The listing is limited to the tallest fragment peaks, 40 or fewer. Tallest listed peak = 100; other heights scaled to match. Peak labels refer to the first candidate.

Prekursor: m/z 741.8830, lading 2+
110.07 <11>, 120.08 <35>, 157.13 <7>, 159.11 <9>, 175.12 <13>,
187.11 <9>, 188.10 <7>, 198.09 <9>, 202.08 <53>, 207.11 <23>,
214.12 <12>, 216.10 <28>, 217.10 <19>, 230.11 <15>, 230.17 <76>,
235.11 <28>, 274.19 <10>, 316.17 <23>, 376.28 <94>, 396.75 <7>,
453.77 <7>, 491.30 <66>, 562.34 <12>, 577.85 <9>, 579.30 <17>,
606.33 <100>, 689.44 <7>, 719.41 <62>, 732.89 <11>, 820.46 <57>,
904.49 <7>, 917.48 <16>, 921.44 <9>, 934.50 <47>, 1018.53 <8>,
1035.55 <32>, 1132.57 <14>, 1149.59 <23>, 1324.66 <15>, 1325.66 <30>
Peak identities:
mz,ion
120.08,imm F
159.11,int SV-CO
187.11,int SV
188.10,int NT-CO
198.09,int NT-H2O
207.11,a2
214.12,int VN
216.10,int NT
217.10,b2-H2O
230.17,tag ion
235.11,b2
316.17,b3-H2O
376.28,y1
491.30,y2
606.33,y3
719.41,y4
820.46,y5
917.48,y6-NH3
934.50,y6
1018.53,y7-NH3
1035.55,y7
1132.57,y8-NH3
1149.59,y8
Match: FSVNTNTLDDK[+229.1629] [secure]
Chemical formula: C61[13C]4H104N15[15N]O23; Share of listed intensity explained: 77%; Protein match: Glutamate--tRNA ligase (gltX, A0A0N0IUC3); Protein positions: 181-191

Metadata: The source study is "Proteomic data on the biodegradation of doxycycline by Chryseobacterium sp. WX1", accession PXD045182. The sample was taken from Chryseobacterium sp. P567. The sample: strain: WX1; material: cells; time: 24 h; medium: doxycycline degradation medium. The protein sample was treated with trypsin for digestion. Mass spectrometer Orbitrap Exploris 480, fragmentation HCD.